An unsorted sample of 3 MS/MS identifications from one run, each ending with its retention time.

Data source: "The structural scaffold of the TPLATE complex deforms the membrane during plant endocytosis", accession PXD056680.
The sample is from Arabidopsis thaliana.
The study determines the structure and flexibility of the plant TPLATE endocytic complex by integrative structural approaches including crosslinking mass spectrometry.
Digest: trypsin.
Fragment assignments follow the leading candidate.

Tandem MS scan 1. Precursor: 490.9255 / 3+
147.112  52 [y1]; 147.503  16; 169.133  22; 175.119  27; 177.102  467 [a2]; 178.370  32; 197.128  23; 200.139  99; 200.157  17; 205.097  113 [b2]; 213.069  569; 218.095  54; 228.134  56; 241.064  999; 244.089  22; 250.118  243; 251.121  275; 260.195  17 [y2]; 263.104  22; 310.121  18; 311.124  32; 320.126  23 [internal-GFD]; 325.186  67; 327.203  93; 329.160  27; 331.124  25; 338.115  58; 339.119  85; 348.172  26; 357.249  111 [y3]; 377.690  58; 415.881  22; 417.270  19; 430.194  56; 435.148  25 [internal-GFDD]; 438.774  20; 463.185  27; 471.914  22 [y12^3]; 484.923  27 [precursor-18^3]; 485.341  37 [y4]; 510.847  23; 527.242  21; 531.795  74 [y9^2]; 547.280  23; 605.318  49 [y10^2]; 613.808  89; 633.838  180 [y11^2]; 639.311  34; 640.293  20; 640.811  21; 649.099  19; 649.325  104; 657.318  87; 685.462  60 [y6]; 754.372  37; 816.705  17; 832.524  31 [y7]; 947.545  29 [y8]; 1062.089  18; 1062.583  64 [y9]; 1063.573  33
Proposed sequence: GFGFDDFSIKPIK [near certain]
Eluted at 110.7 min

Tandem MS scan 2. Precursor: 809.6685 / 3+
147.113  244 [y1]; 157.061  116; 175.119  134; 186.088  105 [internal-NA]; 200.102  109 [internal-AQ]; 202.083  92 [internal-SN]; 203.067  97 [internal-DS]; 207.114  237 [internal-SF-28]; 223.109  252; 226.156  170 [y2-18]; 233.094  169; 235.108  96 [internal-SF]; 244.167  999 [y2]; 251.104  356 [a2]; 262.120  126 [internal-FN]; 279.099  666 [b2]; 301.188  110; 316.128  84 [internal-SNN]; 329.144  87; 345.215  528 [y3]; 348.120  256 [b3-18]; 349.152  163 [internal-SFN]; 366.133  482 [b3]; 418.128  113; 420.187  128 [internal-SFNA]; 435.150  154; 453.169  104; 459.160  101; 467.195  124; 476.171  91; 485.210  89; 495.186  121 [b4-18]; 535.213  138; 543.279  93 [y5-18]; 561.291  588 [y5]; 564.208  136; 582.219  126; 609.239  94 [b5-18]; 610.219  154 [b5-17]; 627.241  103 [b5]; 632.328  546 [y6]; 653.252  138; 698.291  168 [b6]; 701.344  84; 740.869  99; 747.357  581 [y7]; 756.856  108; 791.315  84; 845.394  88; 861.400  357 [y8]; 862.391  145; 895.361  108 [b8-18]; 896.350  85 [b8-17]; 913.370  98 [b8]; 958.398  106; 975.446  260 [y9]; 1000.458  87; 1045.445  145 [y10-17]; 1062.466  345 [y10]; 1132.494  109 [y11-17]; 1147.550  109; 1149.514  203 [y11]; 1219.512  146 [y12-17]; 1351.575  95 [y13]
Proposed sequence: YDSFNAQSYDSSSNNN[Deamidated]ASETPK [near certain]
Eluted at 30.7 min

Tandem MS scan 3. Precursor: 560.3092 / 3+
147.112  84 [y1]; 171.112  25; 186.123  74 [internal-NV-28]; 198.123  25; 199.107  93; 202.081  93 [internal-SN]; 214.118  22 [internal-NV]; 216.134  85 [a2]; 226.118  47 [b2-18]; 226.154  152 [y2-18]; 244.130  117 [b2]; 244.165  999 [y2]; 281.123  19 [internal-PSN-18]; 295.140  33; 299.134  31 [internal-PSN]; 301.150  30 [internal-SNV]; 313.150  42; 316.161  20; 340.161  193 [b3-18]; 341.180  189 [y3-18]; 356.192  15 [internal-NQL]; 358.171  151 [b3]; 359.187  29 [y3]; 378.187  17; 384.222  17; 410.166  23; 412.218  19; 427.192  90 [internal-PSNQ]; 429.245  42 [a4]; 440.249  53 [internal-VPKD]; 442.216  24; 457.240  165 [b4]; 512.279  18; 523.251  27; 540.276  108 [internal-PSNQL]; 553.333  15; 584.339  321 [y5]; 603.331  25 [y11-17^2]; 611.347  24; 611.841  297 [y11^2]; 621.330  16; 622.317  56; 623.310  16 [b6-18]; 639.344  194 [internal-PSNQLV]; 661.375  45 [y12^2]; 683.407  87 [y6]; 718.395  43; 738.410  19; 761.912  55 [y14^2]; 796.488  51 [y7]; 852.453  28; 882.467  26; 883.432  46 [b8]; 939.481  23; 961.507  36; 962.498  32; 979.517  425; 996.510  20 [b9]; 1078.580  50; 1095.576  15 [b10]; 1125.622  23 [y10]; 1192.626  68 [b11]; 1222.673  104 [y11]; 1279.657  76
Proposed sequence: [Carbamidomethyl]-VSNVPSNQLVPKDPK [very likely]
Eluted at 28.6 min